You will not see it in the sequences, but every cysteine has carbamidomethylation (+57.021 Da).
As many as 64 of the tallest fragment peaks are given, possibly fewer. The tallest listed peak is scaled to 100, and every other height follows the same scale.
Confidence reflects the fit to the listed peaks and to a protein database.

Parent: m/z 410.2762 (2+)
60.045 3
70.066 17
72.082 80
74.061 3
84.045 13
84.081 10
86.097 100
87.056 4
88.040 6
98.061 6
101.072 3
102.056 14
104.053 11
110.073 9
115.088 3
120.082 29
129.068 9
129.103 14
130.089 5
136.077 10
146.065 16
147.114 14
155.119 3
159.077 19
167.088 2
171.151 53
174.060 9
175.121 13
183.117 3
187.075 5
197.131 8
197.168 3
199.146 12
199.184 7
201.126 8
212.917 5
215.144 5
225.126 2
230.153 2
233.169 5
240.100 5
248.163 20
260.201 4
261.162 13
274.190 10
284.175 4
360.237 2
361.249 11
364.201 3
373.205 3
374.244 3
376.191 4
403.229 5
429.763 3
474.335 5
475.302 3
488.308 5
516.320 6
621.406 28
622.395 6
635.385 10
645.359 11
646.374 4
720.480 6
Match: VVFLITK 98%
PTMs: none | Molecular formula: C41H70N8O9 | Monoisotopic mass: 818.5266 Da | Intensity explained: 57% | Bond coverage: 6 of 6 | From protein: Clathrin heavy chain 1 (CLTC, Q00610) | Measured neutral mass: 818.538 Da
What each peak is: 147.114 y1; 248.163 y2; 361.249 y3; 474.335 y4; 621.406 y5; 720.480 y6; 199.146 b2; 129.103 y1-H2O; 130.089 y1-NH3; 230.153 y2-H2O; 171.151 a2; 233.169 int(FL-CO); 261.162 int(FL); 72.082 imm(V); 74.061 imm(T); 84.081 imm(K-NH3); 86.097 imm(L/I); 120.082 imm(F)

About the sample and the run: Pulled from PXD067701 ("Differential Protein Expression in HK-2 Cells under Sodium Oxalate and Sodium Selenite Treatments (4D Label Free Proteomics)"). The sample was sourced from Homo sapiens. Sample details: strain: HK-2; material: cells. Peptides were produced with trypsin as the protease. For these measurements the instrument was Q Exactive and fragmentation was done by HCD.